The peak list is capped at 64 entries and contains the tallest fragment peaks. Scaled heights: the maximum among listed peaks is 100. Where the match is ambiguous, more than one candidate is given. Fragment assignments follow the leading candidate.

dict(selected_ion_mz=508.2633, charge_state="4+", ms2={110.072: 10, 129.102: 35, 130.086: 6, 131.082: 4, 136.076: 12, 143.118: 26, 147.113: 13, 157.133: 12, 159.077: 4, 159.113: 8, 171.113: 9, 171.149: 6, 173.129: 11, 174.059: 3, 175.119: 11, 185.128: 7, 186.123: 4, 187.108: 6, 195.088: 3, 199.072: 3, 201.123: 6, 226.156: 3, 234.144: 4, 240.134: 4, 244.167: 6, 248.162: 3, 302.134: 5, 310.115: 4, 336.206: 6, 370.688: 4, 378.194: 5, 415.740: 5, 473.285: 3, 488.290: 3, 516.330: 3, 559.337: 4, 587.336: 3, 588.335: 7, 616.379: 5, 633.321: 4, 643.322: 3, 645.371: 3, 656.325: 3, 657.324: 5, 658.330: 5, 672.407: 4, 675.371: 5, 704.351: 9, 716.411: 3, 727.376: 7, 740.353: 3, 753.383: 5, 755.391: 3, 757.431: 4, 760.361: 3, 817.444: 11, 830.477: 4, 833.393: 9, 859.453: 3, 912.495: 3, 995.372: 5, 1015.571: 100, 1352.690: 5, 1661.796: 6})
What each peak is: 147.11 (y1 +K); 234.14 (y2 +S); 727.38 (y7); 912.50 (y9 +GK); 1352.69 (y13); 1661.80 (y16 +HGD); 171.11 (b2 +AV); 129.10 (y1-H2O); 130.09 (y1-NH3); 643.32 (b13-H2O++); 833.39 (b17-H2O++); 143.12 (a2); 310.12 (internal-HGD); 336.21 (internal-VVH); 110.07 (imm(H))
Proposed sequence: AVVVHGDPDDLGKGGHELSK
How sure: 90%
Other candidates: none close
Mods: none
Theoretical neutral mass: 2029.0229 Da
Precursor error: +0.6 ppm
Bond coverage: 7 of 19
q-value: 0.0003
Taxon: Brachypodium distachyon
Measured neutral mass: 2029.024 Da
Residues whose order the peaks leave open: A1-V2, H5-D7, P8-L11, G12-K13, G14-L18

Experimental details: The sample analysed here came from Brachypodium distachyon. Sample conditions: material: leaf; health: healthy; extract: co-immunoprecipitation eluate, in-gel trypsin digest. Digestion was done with trypsin. The instrument used was Q Exactive HF. Multiply charged fragments may be listed at their singly charged m/z, since the data were charge-deconvoluted.